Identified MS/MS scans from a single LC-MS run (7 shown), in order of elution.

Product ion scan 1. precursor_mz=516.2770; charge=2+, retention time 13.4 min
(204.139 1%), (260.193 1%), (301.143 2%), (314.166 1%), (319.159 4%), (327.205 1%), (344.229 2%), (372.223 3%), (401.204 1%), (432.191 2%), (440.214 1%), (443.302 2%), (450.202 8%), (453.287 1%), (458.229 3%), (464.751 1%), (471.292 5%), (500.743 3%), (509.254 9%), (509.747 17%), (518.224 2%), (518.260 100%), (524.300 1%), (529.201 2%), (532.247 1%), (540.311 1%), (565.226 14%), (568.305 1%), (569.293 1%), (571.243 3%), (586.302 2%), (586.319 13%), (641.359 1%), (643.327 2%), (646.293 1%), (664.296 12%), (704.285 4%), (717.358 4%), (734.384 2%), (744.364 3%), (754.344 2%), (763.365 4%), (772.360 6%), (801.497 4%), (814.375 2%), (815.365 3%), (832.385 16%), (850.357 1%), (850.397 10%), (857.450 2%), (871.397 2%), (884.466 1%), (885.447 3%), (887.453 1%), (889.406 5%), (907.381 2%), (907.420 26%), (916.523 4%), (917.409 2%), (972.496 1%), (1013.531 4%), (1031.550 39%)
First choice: DDANRVTLK (probable)
Modifications: none
Identified fragments: 801.50 -> y7 | 916.52 -> y8 | 772.36 -> b7 | 885.45 -> b8 | 754.34 -> b7-H2O | 744.36 -> a7 | 857.45 -> a8 | 1031.55 -> precursor

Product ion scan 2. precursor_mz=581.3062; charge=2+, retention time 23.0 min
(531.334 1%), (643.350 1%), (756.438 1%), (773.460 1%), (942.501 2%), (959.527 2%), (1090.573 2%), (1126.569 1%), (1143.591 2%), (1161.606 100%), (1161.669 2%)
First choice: AMGELESLRR (probable)
Modifications: none
Identified fragments: 531.33 -> y4 | 773.46 -> y6 | 959.53 -> y8 | 1090.57 -> y9 | 643.35 -> y5-NH3 | 756.44 -> y6-NH3 | 942.50 -> y8-NH3 | 1161.61 -> precursor

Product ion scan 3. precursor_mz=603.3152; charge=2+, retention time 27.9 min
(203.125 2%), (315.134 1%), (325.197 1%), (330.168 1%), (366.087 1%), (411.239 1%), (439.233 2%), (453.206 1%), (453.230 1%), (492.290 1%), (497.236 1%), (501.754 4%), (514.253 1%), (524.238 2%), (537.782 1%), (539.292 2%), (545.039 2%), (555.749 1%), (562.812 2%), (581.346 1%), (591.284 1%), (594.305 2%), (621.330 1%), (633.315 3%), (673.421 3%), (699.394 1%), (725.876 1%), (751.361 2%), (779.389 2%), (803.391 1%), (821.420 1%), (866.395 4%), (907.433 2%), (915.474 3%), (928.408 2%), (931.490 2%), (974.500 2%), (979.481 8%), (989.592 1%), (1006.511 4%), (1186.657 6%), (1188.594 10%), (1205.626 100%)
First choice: ERVEAELFGR (probable)
Modifications: none
Identified fragments: 492.29 -> y4 | 621.33 -> y5 | 821.42 -> y7 | 514.25 -> b4 | 974.50 -> b8 | 803.39 -> y7-H2O | 497.24 -> b4-NH3 | 594.31 -> precursor-H2O^2 | 1205.63 -> precursor

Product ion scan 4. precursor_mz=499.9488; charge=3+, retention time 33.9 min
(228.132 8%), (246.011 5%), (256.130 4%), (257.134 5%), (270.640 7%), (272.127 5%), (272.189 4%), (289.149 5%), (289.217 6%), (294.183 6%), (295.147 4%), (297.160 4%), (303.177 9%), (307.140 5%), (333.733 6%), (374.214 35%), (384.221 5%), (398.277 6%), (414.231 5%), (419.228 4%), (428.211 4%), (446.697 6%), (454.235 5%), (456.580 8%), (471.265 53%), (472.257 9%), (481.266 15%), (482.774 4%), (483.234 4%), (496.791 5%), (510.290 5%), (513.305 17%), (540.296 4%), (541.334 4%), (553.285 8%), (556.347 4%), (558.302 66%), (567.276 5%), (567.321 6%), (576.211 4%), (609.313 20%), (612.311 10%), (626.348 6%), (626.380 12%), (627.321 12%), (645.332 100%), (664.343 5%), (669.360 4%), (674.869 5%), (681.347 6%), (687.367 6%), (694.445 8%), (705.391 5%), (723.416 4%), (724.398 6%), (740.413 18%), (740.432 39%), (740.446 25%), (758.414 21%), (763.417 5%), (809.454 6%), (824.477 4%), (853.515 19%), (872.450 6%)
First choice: IKVGDLNLSSPAGAR (confident)
Modifications: none
Identified fragments: 303.18 -> y3 | 374.21 -> y4 | 471.27 -> y5 | 558.30 -> y6 | 645.33 -> y7 | 758.41 -> y8 | 872.45 -> y9 | 398.28 -> b4 | 513.31 -> b5 | 626.38 -> b6 | 740.43 -> b7 | 853.52 -> b8 | 454.24 -> y5-NH3 | 540.30 -> y6-H2O | 627.32 -> y7-H2O | 740.41 -> y8-H2O | 228.13 -> int LN | 256.13 -> int SPA | 272.13 -> int VGD

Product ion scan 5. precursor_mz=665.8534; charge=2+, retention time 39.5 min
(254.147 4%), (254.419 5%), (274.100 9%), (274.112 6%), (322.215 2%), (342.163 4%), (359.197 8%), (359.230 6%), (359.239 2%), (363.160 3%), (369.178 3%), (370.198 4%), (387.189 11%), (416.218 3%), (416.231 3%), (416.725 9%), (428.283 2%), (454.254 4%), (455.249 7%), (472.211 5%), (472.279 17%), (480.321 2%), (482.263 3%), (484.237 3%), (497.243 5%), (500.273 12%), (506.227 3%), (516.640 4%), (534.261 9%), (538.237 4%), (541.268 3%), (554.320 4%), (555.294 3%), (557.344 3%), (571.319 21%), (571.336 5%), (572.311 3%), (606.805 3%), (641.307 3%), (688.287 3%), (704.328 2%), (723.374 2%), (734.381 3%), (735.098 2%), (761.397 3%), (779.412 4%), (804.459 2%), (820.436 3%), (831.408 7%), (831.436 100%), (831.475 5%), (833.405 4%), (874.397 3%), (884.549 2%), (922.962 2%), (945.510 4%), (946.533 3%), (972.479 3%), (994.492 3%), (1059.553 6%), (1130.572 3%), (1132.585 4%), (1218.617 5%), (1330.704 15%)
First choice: LSADLPYPDLAR (confident)
Modifications: none
Identified fragments: 359.24 -> y3 | 571.32 -> y5 | 734.38 -> y6 | 831.44 -> y7 | 416.22 -> y7^2 | 1059.55 -> y9 | 1130.57 -> y10 | 387.19 -> b4 | 500.27 -> b5 | 972.48 -> b9 | 254.15 -> b3-H2O | 369.18 -> b4-H2O | 482.26 -> b5-H2O | 472.28 -> a5 | 1330.70 -> precursor

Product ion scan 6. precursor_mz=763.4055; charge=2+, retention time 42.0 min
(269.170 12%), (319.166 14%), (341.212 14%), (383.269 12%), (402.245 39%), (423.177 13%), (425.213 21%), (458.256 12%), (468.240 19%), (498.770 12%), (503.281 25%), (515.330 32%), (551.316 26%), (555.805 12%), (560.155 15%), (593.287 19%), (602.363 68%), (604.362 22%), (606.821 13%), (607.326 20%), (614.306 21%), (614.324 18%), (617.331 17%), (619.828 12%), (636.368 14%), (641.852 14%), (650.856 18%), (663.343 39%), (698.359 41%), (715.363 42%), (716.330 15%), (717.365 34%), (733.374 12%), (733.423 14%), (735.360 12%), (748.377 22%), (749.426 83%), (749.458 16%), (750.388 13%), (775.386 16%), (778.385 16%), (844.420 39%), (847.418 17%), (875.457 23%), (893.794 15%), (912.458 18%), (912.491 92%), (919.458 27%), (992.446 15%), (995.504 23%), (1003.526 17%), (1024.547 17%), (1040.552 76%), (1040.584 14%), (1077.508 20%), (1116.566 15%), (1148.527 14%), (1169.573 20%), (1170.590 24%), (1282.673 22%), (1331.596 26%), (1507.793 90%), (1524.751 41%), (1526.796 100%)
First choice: LATAEQYFSLGAVR (confident)
Modifications: none
Identified fragments: 402.25 -> y4 | 515.33 -> y5 | 602.36 -> y6 | 749.43 -> y7 | 912.49 -> y8 | 1040.55 -> y9 | 1169.57 -> y10 | 614.31 -> b6 | 698.36 -> y13-NH3^2 | 468.24 -> b5-H2O

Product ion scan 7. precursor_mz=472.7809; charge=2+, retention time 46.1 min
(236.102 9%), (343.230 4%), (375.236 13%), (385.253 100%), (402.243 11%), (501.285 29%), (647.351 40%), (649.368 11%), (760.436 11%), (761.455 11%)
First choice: ALLFDPLR (probable)
Modifications: none
Identified fragments: 385.25 -> y3 | 647.35 -> y5 | 760.44 -> y6

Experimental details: organism=Caulobacter vibrioides NA1000. Caulobacter vibrioides strains with mutated or truncated PcoB (outer membrane copper transporter) and PcoA were compared by proteomics of periplasmic/outer membrane fractions. The study asks how the PcoB N-terminal domain affects PcoA and PcoB abundance and stability. Experimental condition: strain: NA1000; medium: PYE. Digestion: trypsin. Data acquired on timsTOF Pro.